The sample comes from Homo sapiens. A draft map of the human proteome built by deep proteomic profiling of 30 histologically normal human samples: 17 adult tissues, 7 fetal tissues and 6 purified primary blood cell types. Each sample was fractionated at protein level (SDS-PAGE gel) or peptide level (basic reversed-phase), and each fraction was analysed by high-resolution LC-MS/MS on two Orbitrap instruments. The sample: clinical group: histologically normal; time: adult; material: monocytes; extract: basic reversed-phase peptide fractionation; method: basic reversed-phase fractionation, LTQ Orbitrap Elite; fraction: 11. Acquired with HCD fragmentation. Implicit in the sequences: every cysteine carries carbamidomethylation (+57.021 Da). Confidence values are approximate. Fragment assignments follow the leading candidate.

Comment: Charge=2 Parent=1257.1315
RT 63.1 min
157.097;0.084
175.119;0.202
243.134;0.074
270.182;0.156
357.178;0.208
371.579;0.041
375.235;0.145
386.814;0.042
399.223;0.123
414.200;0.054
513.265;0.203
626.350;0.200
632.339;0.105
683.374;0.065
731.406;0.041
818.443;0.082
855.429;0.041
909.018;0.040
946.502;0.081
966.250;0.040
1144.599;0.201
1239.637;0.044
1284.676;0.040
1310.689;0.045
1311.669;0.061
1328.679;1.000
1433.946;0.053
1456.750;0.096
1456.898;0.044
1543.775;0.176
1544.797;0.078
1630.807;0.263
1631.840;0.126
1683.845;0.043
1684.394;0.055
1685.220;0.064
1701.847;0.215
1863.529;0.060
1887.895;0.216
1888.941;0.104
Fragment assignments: y1 +R (175.12); y3 +TV (375.24); y5 +QE (632.34); y6 +V (731.41); y7 +S (818.44); y8 +Q (946.50); y10 +PT (1144.60); y12 +PS (1328.68); y13 +Q (1456.75); y14 +S (1543.78); y15 +S (1630.81); y16 +A (1701.85); y18 +GE (1887.90); b1 +[Carbamyl]-L (157.10); b2 +L (270.18); b3 +E (399.22); b4 +N (513.27); b5 +L (626.35); b6 +G (683.37); y12-H2O (1310.69); y12-NH3 (1311.67); y16-H2O (1683.85); internal LE (243.13); internal LEN (357.18); internal ENLG (414.20)
Top candidate: [Carbamyl]-LLENLGEASSQPSPTQSVQETVR
Probability: 0.99
PTMs: carbamylation on the N-terminus
Formula: C104H173N31O41
Calculated monoisotopic mass: 2512.2405 Da
Backbone bonds with an ion: 18 of 22
From protein: Intermembrane lipid transfer protein VPS13C (VPS13C, Q709C8)
Organism: Homo sapiens
Observed mass: 2512.248 Da
Stretches of unproven order: P12-S13, P14-T15, Q19-E20, T21-V22